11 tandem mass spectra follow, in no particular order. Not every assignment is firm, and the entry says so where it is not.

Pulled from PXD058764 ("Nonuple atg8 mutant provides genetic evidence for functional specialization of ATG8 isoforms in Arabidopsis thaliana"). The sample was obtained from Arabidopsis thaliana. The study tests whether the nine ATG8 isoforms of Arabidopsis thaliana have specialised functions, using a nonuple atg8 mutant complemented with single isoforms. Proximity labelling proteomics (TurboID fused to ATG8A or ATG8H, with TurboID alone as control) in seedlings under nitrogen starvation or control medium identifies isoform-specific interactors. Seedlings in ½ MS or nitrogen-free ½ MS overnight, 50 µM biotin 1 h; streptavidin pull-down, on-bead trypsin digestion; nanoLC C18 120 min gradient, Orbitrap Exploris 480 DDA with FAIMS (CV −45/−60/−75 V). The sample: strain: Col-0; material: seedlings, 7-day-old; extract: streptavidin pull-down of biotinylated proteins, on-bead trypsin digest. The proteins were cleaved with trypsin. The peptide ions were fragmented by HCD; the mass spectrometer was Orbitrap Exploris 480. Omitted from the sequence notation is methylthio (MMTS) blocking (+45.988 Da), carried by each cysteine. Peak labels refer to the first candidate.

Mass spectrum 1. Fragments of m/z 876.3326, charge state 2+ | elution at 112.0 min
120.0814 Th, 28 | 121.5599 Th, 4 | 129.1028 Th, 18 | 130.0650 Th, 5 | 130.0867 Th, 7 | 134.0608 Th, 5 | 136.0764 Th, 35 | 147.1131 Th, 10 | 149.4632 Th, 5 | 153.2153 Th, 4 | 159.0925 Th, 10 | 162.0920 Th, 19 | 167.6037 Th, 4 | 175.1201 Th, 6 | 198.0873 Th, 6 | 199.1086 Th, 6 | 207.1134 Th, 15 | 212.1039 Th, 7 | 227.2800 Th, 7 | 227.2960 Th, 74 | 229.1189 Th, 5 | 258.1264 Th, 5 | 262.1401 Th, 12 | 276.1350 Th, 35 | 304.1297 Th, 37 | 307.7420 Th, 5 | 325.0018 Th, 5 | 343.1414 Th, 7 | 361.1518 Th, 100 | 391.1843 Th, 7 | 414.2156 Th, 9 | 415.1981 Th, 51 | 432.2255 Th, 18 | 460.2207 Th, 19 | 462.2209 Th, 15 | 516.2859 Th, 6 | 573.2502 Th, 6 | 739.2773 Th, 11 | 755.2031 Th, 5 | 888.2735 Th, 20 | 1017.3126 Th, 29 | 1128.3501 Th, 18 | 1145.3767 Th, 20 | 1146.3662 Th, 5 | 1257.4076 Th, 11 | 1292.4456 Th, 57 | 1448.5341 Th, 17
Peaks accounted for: 120.0814 Imm-F; 129.1028 y_1-H2O+; 130.0867 y_1-NH3+; 136.0764 Imm-Y; 147.1131 y_1+; 162.0920 a_1+; 262.1401 y_2+; 276.1350 a_2+; 304.1297 b_2+; 343.1414 b_3-H2O+; 361.1518 b_3+; 391.1843 y_3+; 432.2255 a_4+; 460.2207 b_4+; 462.2209 y_4+; 573.2502 y_5-NH3+; 739.2773 y_6+; 888.2735 y_7+; 1017.3126 y_8+; 1128.3501 y_9-NH3+; 1145.3767 y_9+; 1292.4456 y_10+; 1448.5341 y_12+
Rank 1: (+26)-YNGVFQECCQAEDK
Match probability: 0.80

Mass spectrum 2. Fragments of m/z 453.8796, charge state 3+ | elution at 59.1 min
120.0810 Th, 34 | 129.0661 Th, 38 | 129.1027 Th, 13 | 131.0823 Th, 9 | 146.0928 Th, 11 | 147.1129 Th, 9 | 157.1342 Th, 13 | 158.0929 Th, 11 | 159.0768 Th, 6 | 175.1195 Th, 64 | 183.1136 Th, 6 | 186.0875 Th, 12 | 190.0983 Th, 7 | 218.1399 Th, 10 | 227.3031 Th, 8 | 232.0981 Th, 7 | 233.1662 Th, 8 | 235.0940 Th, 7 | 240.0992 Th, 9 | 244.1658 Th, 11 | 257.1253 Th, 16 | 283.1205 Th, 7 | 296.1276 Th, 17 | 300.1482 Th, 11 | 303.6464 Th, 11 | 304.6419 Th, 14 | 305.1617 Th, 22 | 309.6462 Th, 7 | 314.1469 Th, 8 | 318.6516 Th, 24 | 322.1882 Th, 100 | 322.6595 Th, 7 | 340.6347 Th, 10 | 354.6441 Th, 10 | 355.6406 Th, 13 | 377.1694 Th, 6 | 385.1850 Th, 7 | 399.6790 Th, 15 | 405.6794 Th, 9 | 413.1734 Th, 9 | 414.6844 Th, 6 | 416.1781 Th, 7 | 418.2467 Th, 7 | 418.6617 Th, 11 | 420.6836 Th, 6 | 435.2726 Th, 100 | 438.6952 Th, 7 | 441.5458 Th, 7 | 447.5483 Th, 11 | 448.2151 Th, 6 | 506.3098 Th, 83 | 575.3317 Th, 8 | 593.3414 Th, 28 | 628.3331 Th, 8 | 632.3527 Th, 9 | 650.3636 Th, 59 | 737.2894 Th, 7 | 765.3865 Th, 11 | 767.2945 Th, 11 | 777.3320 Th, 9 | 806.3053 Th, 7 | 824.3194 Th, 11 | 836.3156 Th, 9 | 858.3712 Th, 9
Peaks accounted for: 120.0810 Imm-F; 129.0661 b_2+; 131.0823 SA-CO internal; 158.0929 y_1-NH3+; 159.0768 SA internal; 175.1195 y_1+; 186.0875 GQ internal; 218.1399 y_3++; 240.0992 b_3-NH3+; 257.1253 b_3+; 305.1617 y_2-NH3+; 314.1469 GQQ internal; 322.1882 y_2+; 385.1850 b_4+; 418.2467 y_3-NH3+; 435.2726 y_3+; 438.6952 y_8++; 506.3098 y_4+; 575.3317 y_5-H2O+; 593.3414 y_5+; 632.3527 y_6-H2O+; 650.3636 y_6+; 767.2945 b_8+; 836.3156 b_9-H2O+; 858.3712 y_8-H2O+
Rank 1: AGQQVSDGSALFR with an aluminium ion in place of three protons (+23.958 Da) (unlocalised)
Match probability: 0.90

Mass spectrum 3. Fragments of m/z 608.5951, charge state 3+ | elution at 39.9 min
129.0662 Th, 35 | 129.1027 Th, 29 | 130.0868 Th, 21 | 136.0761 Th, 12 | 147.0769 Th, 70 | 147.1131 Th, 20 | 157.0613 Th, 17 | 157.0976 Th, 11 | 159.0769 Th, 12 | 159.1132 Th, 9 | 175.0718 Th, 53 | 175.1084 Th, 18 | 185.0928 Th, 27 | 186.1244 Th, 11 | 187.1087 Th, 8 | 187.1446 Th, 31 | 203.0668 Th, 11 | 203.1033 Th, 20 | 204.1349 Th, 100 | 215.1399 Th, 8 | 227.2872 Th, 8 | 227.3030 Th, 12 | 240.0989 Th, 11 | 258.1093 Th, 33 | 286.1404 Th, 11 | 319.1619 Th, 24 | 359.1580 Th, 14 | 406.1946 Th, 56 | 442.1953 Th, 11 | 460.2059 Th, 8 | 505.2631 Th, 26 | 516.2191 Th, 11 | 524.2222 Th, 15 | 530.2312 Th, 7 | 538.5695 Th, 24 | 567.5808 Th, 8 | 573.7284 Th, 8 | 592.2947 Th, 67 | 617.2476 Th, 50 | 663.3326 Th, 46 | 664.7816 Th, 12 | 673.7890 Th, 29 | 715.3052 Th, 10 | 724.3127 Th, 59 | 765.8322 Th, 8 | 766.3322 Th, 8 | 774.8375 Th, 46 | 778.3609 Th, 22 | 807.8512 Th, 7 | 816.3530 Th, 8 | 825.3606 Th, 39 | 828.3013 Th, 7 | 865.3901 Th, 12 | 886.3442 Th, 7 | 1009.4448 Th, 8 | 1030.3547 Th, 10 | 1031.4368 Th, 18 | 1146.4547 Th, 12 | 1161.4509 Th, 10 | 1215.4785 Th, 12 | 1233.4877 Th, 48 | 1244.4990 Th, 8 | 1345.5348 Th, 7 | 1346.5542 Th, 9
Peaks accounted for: 129.1027 y_1-H2O+; 130.0868 y_1-NH3+; 147.0769 a_2+; 147.1131 y_1+; 157.0613 b_2-H2O+; 159.0769 AS internal; 175.0718 b_2+; 175.1084 TT-CO internal; 185.0928 TT-H2O internal; 186.1244 y_2-H2O+; 187.1087 y_2-NH3+; 187.1446 TI-CO internal; 203.0668 SD internal; 203.1033 TT internal; 204.1349 y_2+; 215.1399 TI internal; 258.1093 b_3-H2O+; 319.1619 y_3+; 359.1580 b_4-H2O+; 406.1946 y_4+; 460.2059 b_5-H2O+; 505.2631 y_5+; 573.7284 y_12++; 592.2947 y_6+; 617.2476 y_13++; 663.3326 y_7+; 664.7816 y_14-H2O++; 673.7890 y_14++; 715.3052 y_15-H2O++; 724.3127 y_15++; 765.8322 y_16-H2O++; 766.3322 y_16-H2O++ isotope; 774.8375 y_16++; 778.3609 y_8+; 816.3530 y_17-H2O++; 825.3606 y_17++; 865.3901 y_9+; 1009.4448 y_11+; 1146.4547 y_12+; 1161.4509 b_12+; 1215.4785 y_13-H2O+; 1233.4877 y_13+
Rank 1: SSTTTISDGSSDASVSDGK plus a sodium ion in place of a proton (+21.982 Da), site not determined
Match probability: 0.90

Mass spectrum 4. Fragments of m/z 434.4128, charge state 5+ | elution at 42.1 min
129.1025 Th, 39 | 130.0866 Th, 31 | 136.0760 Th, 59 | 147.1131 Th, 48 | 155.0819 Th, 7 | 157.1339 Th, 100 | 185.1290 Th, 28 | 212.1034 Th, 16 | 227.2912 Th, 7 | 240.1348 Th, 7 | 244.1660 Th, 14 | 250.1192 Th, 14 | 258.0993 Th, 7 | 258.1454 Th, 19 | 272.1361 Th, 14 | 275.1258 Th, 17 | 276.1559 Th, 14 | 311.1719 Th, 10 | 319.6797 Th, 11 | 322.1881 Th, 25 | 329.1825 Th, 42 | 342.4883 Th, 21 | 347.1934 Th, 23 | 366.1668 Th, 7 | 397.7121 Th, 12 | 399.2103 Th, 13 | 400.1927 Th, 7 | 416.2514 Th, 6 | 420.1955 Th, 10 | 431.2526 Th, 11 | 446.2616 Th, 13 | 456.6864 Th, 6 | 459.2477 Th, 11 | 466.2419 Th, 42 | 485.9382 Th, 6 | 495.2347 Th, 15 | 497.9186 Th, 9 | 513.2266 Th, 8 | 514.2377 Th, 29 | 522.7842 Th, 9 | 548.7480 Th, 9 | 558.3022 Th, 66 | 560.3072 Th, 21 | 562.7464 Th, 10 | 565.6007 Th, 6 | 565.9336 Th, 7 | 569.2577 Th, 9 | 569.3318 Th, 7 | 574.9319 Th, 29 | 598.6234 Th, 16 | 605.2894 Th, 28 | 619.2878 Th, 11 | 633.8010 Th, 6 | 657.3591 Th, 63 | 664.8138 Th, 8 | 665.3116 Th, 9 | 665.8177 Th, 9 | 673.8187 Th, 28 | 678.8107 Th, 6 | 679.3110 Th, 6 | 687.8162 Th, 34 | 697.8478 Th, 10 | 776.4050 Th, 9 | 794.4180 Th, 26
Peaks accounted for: no ion series assigned
Rank 1: unidentified

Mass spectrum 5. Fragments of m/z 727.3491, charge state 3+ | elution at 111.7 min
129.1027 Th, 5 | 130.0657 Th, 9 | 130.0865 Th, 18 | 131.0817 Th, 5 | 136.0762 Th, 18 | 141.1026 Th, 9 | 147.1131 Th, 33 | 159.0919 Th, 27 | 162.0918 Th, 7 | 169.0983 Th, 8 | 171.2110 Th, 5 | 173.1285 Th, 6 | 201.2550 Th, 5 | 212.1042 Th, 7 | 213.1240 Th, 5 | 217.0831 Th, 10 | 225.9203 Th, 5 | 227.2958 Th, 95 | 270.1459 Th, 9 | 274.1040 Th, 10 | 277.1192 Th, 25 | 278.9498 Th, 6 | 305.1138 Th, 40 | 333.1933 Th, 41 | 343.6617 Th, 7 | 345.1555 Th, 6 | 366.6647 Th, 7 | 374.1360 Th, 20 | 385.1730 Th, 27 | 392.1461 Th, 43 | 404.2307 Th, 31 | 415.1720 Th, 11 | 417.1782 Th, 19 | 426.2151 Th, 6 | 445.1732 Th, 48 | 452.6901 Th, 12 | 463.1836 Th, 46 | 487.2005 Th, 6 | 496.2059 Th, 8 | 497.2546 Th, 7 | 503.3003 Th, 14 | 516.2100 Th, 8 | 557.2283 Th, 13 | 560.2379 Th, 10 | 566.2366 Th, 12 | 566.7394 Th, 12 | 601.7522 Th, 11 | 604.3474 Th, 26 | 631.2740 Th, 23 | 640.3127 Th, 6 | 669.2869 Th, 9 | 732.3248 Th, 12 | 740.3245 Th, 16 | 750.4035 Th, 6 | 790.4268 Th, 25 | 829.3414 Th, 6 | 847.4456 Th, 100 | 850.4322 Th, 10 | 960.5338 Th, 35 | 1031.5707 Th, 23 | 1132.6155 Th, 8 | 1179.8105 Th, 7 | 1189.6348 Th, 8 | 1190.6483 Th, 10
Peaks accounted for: 129.1027 y_1-H2O+; 130.0865 y_1-NH3+; 136.0762 Imm-Y; 141.1026 AP-CO internal; 147.1131 y_1+; 159.0919 Imm-W; 162.0918 a_1+; 169.0983 AP internal; 217.0831 TD internal; 270.1459 PAT internal; 274.1040 DSA internal; 277.1192 a_2+; 305.1138 b_2+; 333.1933 y_2+; 345.1555 GWT internal; 374.1360 b_3-H2O+; 385.1730 PATD internal; 392.1461 b_3+; 404.2307 y_3+; 445.1732 b_4-H2O+; 463.1836 b_4+; 503.3003 y_4+; 560.2379 b_5+; 604.3474 y_5+; 631.2740 b_6+; 732.3248 b_7+; 790.4268 y_6+; 829.3414 b_8-H2O+; 847.4456 y_7+; 850.4322 y_17-H2O++; 960.5338 y_8+; 1031.5707 y_9+; 1132.6155 y_10+; 1189.6348 y_11+; 1190.6483 y_11+ isotope
Rank 1: (+26)-YDSAPATDGSGTALGWTVAWK
Match probability: 0.90
Modified residues: an acetaldehyde adduct on the N-terminus
Precursor mass error: +1.5 ppm
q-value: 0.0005
Residues whose order the peaks leave open: Y1-D2, D8-S10

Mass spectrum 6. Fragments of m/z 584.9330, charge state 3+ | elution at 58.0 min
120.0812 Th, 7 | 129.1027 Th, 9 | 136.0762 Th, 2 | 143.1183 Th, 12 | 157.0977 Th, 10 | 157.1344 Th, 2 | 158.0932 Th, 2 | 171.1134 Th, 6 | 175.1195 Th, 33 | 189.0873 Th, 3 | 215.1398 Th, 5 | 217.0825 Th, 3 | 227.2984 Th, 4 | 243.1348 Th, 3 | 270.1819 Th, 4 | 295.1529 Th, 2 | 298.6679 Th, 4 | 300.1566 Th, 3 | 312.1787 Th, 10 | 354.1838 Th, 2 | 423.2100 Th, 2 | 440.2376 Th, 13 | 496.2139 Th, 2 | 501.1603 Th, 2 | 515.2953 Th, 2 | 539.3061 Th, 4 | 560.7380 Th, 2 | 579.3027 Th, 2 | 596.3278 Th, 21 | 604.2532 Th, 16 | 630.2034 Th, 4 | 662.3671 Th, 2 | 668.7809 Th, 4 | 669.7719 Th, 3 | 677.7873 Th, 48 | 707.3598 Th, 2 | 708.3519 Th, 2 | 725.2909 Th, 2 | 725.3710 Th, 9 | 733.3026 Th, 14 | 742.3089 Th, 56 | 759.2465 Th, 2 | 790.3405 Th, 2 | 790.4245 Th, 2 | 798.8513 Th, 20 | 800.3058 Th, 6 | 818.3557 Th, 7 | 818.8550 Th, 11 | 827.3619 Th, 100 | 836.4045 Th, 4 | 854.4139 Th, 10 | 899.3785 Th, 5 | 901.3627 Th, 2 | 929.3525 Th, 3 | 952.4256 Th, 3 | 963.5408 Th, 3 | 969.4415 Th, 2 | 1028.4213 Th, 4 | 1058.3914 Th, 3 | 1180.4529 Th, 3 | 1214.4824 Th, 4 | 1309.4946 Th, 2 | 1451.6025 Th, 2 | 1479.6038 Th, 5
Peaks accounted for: 120.0812 Imm-F; 129.1027 a_2+; 143.1183 GI-CO internal; 157.0977 b_2+; 158.0932 y_1-NH3+; 171.1134 GI internal; 175.1195 y_1+; 215.1398 IE-CO internal; 243.1348 IE internal; 270.1819 b_3+; 295.1529 y_2-NH3+; 298.6679 y_5++; 300.1566 GIE internal; 312.1787 y_2+; 354.1838 y_6-H2O++; 423.2100 y_3-NH3+; 440.2376 y_3+; 501.1603 FSE(na)D internal; 539.3061 y_4+; 560.7380 y_9++; 579.3027 y_5-NH3+; 596.3278 y_5+; 604.2532 y_10++; 668.7809 y_11-H2O++; 677.7873 y_11++; 707.3598 y_6-H2O+; 725.3710 y_6+; 733.3026 y_12-H2O++; 742.3089 y_12++; 790.3405 y_13-NH3++; 798.8513 y_13++; 818.3557 y_14-H2O++; 818.8550 y_14-NH3++; 827.3619 y_14++; 836.4045 y_7-H2O+; 854.4139 y_7+; 899.3785 b_8+; 969.4415 y_8+; 1028.4213 b_9+; 1214.4824 b_11+
Rank 1: VGIEFSEDEEGVQHR + a sodium ion in place of a proton (+21.982 Da) (site open)
Match probability: 0.90

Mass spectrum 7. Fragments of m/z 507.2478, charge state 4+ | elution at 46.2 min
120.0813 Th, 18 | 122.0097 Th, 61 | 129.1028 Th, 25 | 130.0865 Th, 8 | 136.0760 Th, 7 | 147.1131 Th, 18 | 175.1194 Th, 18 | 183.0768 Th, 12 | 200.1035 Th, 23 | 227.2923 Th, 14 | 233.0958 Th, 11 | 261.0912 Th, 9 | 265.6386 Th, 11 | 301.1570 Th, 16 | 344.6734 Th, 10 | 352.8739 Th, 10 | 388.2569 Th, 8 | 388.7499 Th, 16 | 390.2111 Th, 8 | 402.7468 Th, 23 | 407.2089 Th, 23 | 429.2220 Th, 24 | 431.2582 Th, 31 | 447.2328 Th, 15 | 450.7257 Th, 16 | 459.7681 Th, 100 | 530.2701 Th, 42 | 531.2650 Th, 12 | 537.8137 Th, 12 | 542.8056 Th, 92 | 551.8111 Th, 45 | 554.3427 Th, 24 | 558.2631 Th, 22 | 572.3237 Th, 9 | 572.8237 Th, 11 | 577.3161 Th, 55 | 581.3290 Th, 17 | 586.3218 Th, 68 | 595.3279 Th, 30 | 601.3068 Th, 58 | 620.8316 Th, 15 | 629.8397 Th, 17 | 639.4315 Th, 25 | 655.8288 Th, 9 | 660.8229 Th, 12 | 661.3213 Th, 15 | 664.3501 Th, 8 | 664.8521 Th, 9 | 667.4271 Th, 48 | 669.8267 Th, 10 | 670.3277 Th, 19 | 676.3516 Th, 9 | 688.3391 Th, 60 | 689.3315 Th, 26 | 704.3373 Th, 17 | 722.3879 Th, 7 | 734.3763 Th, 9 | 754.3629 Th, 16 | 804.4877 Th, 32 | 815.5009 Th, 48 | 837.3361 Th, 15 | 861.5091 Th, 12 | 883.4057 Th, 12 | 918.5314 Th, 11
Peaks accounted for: no ion series assigned
Rank 1: none found

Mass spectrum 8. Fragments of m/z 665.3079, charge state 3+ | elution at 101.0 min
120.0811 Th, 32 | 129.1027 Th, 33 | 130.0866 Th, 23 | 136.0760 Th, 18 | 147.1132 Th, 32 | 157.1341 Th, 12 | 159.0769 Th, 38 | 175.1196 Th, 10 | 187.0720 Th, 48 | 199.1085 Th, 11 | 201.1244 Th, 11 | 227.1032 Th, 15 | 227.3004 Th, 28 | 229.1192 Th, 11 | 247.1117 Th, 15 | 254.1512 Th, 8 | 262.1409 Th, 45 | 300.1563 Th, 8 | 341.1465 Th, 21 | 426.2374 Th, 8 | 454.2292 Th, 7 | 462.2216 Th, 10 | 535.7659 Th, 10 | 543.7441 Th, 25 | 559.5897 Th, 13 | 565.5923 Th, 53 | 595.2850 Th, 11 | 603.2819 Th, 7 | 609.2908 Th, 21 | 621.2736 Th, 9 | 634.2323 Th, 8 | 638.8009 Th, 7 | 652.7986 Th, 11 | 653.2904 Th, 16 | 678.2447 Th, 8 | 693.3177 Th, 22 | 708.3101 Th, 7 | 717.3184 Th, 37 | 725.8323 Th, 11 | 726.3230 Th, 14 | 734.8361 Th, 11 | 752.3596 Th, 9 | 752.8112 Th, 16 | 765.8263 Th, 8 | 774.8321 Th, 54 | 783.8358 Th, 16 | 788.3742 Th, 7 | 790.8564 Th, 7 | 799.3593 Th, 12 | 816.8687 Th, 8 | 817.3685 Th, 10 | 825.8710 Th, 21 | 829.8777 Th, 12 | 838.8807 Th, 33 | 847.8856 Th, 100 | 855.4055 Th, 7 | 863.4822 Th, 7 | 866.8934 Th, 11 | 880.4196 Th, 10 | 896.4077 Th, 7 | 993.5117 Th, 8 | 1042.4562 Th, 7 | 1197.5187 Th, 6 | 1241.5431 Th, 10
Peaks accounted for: no ion series assigned
Rank 1: none found

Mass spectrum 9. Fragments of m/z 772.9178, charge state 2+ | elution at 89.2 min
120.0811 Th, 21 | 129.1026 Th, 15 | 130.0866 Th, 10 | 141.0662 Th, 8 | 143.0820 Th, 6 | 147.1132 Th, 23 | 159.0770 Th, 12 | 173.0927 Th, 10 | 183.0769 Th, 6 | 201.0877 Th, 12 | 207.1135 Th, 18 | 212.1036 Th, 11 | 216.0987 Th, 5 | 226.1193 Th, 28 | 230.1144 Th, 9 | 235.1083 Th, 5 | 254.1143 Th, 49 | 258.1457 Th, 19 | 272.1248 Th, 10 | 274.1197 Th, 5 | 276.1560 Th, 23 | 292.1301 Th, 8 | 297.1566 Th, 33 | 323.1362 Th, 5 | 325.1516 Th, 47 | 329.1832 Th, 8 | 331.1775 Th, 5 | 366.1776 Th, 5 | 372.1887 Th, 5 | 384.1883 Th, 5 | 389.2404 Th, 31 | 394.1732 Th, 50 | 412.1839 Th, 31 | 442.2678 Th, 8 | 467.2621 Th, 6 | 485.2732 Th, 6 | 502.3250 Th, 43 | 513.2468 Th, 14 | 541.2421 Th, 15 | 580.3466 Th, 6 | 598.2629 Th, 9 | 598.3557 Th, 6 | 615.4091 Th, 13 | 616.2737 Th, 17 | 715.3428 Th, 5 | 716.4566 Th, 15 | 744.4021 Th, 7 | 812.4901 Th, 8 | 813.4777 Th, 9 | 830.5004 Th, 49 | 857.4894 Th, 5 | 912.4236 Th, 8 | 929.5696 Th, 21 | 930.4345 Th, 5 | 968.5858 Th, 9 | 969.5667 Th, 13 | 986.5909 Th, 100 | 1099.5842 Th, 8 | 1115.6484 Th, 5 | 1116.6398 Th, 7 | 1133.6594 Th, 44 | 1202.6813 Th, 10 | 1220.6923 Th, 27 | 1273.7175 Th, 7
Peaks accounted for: 120.0811 Imm-F; 129.1026 y_1-H2O+; 130.0866 y_1-NH3+; 141.0662 AS(-h2o) internal; 143.0820 AA internal; 147.1132 y_1+; 173.0927 a_2+; 183.0769 b_2-H2O+; 201.0877 b_2+; 212.1036 AAS(-h2o) internal; 216.0987 NT internal; 254.1143 b_3-H2O+; 258.1457 y_2-H2O+; 272.1248 b_3+; 274.1197 S(-h2o)FG internal; 276.1560 y_2+; 325.1516 b_4-H2O+; 329.1832 NTI internal; 372.1887 GVNT internal; 384.1883 a_5+; 389.2404 y_3+; 394.1732 b_5-H2O+; 412.1839 b_5+; 442.2678 NTIL internal; 502.3250 y_4+; 541.2421 b_6-H2O+; 598.2629 b_7-H2O+; 615.4091 y_5+; 616.2737 b_7+; 715.3428 b_8+; 716.4566 y_6+; 812.4901 y_7-H2O+; 813.4777 y_7-NH3+; 830.5004 y_7+; 912.4236 b_10-H2O+; 929.5696 y_8+; 930.4345 b_10+; 968.5858 y_9-H2O+; 969.5667 y_9-NH3+; 986.5909 y_9+; 1115.6484 y_10-H2O+; 1116.6398 y_10-NH3+; 1133.6594 y_10+; 1202.6813 y_11+; 1273.7175 y_12+
Rank 1: EAAAS(-h2o)FGVNTILLEK
Match probability: 0.75

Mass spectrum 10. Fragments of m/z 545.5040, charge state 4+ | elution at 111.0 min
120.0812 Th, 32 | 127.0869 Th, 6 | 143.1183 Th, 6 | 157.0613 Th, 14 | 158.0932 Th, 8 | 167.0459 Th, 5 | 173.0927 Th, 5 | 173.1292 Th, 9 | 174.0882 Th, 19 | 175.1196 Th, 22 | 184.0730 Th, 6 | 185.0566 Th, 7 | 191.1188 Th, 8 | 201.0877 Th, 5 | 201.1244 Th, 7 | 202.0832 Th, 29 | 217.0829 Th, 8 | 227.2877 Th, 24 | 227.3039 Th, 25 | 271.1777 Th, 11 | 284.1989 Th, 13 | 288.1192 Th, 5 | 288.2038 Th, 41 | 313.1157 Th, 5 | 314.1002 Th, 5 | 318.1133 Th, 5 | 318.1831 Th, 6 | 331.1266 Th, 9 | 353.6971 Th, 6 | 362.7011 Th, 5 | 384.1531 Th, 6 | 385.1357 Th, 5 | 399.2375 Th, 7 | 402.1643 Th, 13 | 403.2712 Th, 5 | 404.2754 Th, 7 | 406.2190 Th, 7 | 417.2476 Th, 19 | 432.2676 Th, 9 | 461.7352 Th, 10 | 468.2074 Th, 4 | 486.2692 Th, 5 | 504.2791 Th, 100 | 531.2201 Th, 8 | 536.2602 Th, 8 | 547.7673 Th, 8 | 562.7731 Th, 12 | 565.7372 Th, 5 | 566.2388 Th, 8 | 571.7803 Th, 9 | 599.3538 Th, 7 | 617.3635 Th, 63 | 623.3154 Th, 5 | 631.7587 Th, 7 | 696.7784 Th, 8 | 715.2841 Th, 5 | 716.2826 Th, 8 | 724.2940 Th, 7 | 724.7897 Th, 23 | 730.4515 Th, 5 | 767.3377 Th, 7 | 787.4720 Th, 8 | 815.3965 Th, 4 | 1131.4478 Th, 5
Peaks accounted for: 120.0812 Imm-F; 158.0932 y_1-NH3+; 173.0927 EA-CO internal; 173.1292 SI-CO internal; 174.0882 a_2+; 175.1196 y_1+; 184.0730 b_2-H2O+; 185.0566 b_2-NH3+; 201.0877 EA internal; 201.1244 SI internal; 202.0832 b_2+; 217.0829 SE internal; 271.1777 y_2-NH3+; 284.1989 GIL internal; 288.1192 SEA internal; 288.2038 y_2+; 313.1157 b_3-H2O+; 314.1002 b_3-NH3+; 331.1266 b_3+; 384.1531 b_4-H2O+; 385.1357 b_4-NH3+; 399.2375 y_3-H2O+; 402.1643 b_4+; 417.2476 y_3+; 461.7352 y_8-H2O++; 486.2692 y_4-H2O+; 504.2791 y_4+; 531.2201 b_5-H2O+; 536.2602 y_9++; 562.7731 y_10-H2O++; 571.7803 y_10++; 599.3538 y_5-H2O+; 617.3635 y_5+; 730.4515 y_6+; 787.4720 y_7+
Rank 1: NSEAFSSNSIAMEGILSELR + an aluminium ion in place of three protons (+23.958 Da) (site open)
Match probability: 0.90

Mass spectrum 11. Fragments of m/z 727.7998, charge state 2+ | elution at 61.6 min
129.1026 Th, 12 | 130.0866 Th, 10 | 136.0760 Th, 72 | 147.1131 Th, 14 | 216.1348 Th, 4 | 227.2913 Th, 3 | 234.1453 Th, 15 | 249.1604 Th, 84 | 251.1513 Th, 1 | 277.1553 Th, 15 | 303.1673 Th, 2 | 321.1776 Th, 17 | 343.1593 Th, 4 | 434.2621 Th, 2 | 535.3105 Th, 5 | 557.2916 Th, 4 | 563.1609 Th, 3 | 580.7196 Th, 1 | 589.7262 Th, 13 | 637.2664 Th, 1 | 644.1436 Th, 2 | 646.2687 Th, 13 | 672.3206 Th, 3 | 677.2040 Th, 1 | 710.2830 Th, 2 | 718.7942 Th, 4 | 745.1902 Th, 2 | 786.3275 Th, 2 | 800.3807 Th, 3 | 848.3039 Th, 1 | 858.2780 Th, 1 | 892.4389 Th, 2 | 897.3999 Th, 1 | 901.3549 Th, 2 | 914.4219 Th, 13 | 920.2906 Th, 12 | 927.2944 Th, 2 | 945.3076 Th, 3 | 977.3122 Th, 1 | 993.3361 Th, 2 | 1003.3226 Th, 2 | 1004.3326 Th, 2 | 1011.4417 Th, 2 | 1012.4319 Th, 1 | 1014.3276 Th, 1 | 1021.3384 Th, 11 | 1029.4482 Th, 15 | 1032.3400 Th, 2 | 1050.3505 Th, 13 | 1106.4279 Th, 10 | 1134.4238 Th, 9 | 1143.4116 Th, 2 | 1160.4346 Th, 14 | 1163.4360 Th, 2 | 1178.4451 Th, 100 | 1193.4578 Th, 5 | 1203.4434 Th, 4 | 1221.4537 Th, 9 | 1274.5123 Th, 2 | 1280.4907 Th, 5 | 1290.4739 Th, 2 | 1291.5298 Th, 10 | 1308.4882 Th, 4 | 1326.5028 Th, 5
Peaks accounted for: 129.1026 y_1-H2O+; 130.0866 y_1-NH3+; 136.0760 Imm-Y; 147.1131 y_1+; 216.1348 y_2-H2O+; 234.1453 y_2+; 249.1604 a_2+; 277.1553 b_2+; 303.1673 y_3-H2O+; 321.1776 y_3+; 434.2621 y_4+; 535.3105 y_5+; 580.7196 y_10-H2O++; 589.7262 y_10++; 637.2664 y_11-H2O++; 646.2687 y_11++; 672.3206 y_6+; 718.7942 prec-H2O++; 800.3807 y_7+; 897.3999 y_8-NH3+; 914.4219 y_8+; 920.2906 b_7+; 1003.3226 b_8-H2O+; 1004.3326 b_8-H2O+ isotope; 1011.4417 y_9-H2O+; 1021.3384 b_8+; 1029.4482 y_9+; 1106.4279 a_9+; 1134.4238 b_9+; 1160.4346 y_10-H2O+; 1178.4451 y_10+; 1193.4578 a_10+; 1203.4434 b_10-H2O+; 1221.4537 b_10+; 1274.5123 y_11-NH3+; 1280.4907 a_11+; 1290.4739 b_11-H2O+; 1291.5298 y_11+; 1308.4882 b_11+
Rank 1: YICDNQDTISSK with a sodium ion in place of a proton (+21.982 Da) (unlocalised)
Match probability: 0.90